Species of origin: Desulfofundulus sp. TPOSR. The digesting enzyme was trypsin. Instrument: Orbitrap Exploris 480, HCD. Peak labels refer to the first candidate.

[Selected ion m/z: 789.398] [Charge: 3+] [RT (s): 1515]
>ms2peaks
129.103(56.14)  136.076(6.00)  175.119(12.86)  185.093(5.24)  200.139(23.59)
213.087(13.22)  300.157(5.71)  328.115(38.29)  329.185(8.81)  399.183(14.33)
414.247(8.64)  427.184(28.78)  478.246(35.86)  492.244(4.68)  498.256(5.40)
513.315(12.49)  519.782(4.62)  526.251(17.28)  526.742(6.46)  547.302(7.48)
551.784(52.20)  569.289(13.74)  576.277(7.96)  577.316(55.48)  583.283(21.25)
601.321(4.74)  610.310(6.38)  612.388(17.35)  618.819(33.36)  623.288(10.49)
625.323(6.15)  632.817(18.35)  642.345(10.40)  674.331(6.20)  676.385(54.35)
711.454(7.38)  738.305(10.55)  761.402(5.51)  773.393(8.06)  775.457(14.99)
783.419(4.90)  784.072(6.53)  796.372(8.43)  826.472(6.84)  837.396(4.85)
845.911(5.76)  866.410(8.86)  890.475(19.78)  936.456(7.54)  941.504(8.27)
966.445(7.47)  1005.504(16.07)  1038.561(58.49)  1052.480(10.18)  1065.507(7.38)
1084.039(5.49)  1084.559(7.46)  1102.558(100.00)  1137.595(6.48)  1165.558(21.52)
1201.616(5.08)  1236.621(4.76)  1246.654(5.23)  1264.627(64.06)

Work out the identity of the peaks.
imm. Y 136.076, y1 175.119, int(PD-CO) 185.093, b2 200.139, int(PD) 213.087, int(GEL) 300.157, int(PDD) 328.115, b3 329.185, y4-CH4SO 414.247, int(VPDD) 427.184, y4 478.246, b4 492.244, y5-CH4SO 513.315, y10-CH4SO(2+) 519.782, int(PDDVV) 526.251, b9(2+) 526.742, y10(2+) 551.784, y5 577.316, b10(2+) 583.283, y11(2+) 601.321, y6-CH4SO 612.388, b5 623.288, int(PDDVVV) 625.323, b11(2+) 632.817, y6 676.385, y7-CH4SO 711.454, b6 738.305, y7 775.457, b14(2+) 796.372, b15-NH3(2+) 837.396, b15(2+) 845.911, b7 866.410, y8 890.475, b17-NH3(2+) 936.456, y9-CH4SO 941.504, y9 1005.504, y10-CH4SO 1038.561, b9 1052.480, y19(2+) 1084.039, y10-H2O 1084.559, y10 1102.558, b10 1165.558, y11 1201.616, b11 1264.627

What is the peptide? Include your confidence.
AKEYMDKGELVPDDVVVGM(+15.99)VR
Certainty: firm